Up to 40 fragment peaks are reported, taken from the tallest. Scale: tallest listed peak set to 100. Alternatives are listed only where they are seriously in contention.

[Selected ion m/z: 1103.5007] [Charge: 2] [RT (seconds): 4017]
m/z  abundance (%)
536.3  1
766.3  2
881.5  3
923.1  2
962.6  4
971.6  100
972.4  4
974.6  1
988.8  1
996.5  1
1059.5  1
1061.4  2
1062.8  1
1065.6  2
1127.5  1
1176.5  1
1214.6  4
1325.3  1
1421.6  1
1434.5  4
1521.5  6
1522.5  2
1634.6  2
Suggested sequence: YTPPLLSGYSMDDTEDVFR
How sure: very strong
Elemental formula: C98H144N22O34S; Theoretical neutral mass: 2204.9936 Da; Explained intensity: 87%; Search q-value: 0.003; Source protein: MIF4G domain-containing protein (TCDM_03311, V5BTU8); Location: 582-600; Taxon: Trypanosoma cruzi; Precursor neutral mass: 2204.987 Da
Peak labels: 971.6 (y17++), 1521.5 (y13), 962.6 (y17-H2O++), 1434.5 (y12), 1214.6 (y10), 881.5 (y7), 1522.5 (y13 isotope), 1061.4 (b10-H2O), 1634.6 (y14), 766.3 (y6), 536.3 (y4)

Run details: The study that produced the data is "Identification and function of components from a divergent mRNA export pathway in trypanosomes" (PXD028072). Species: Trypanosoma cruzi Dm28c. Conditions of this sample: strain: Dm28c; treatment: pull-down bait TcSub2. Enzyme: trypsin. Acquisition was done on LTQ Orbitrap XL ETD. Fragment masses are of low resolution, good to about 0.5 m/z.